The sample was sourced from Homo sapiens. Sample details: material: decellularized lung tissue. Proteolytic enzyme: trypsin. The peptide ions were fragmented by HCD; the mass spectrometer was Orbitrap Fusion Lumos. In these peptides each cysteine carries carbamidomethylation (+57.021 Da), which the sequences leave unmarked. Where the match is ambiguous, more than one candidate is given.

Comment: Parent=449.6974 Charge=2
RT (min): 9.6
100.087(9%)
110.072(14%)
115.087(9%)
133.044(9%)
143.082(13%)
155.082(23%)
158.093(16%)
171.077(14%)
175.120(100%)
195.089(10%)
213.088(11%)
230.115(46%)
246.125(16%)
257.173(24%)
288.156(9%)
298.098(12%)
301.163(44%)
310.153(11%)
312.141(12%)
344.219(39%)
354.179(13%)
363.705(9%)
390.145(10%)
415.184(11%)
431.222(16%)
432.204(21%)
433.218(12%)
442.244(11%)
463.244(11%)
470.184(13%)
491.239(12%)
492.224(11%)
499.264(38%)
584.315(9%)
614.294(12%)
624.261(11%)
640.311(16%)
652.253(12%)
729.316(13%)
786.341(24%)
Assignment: QATAHCPN (confidence 50%)
Measured neutral mass: 897.380 Da
Ions assigned:
100.087(9%) (n/a)
110.072(14%) (immonium H)
115.087(9%) (n/a)
133.044(9%) (immonium C(cam))
143.082(13%) (n/a)
155.082(23%) (n/a)
158.093(16%) (n/a)
171.077(14%) (n/a)
175.120(100%) (n/a)
195.089(10%) (n/a)
213.088(11%) (y2-NH3)
230.115(46%) (y2)
246.125(16%) (b5-H2O^2)
257.173(24%) (n/a)
288.156(9%) (n/a)
298.098(12%) (n/a)
301.163(44%) (n/a)
310.153(11%) (n/a)
312.141(12%) (n/a)
344.219(39%) (n/a)
354.179(13%) (b4-H2O)
363.705(9%) (n/a)
390.145(10%) (y3)
415.184(11%) (n/a)
431.222(16%) (n/a)
432.204(21%) (n/a)
433.218(12%) (n/a)
442.244(11%) (n/a)
463.244(11%) (n/a)
470.184(13%) (n/a)
491.239(12%) (b5-H2O)
492.224(11%) (b5-NH3)
499.264(38%) (n/a)
584.315(9%) (n/a)
614.294(12%) (n/a)
624.261(11%) (n/a)
640.311(16%) (n/a)
652.253(12%) (b6-NH3)
729.316(13%) (n/a)
786.341(24%) (n/a)